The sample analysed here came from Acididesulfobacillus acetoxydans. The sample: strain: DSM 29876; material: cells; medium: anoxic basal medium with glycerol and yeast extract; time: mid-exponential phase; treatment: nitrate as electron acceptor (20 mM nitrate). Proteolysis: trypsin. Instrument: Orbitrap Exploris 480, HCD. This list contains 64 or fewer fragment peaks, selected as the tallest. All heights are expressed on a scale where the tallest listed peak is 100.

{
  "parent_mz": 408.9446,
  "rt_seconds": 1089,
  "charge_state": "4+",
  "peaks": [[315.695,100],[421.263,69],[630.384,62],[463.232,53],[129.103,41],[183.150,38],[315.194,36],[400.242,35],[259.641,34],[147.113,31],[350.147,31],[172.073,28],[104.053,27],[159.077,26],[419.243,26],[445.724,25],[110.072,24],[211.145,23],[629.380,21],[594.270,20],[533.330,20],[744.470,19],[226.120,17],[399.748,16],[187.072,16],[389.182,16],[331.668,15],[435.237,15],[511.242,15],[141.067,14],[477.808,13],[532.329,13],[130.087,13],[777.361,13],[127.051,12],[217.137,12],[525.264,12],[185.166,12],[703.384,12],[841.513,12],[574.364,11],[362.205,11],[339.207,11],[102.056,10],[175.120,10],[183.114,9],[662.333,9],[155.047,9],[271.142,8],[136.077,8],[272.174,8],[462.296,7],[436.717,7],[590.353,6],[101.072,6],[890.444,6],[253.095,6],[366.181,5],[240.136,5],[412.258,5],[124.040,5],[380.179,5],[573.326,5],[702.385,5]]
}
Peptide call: ETHLMMLDHYSQK (prob. 0.99)
Molecular formula: C70H109N19O22S2
Mass error: +3.5 ppm
Explained intensity: 33%
Bond coverage: 7 of 12
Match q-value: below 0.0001
Protein match: Aldehyde dehydrogenase B (DEACI_0771, A0A8S0WW96)
Protein positions: 464-476
Species: Acididesulfobacillus acetoxydans
Precursor neutral mass: 1631.749 Da
Ions assigned:
101.072	imm Q
102.056	a1
104.053	imm M
110.072	imm H
129.103	y1-H2O
130.087	y1-NH3
136.077	imm Y
147.113	y1
331.668	y5++
350.147	b3-H2O
362.205	y3
366.181	int(LDH)
380.179	y6-H2O++
389.182	y6++
436.717	y7-H2O++
445.724	y7++
463.232	b4-H2O
511.242	y8++
525.264	y4
594.270	b5-H2O
662.333	y5
777.361	y6
890.444	y7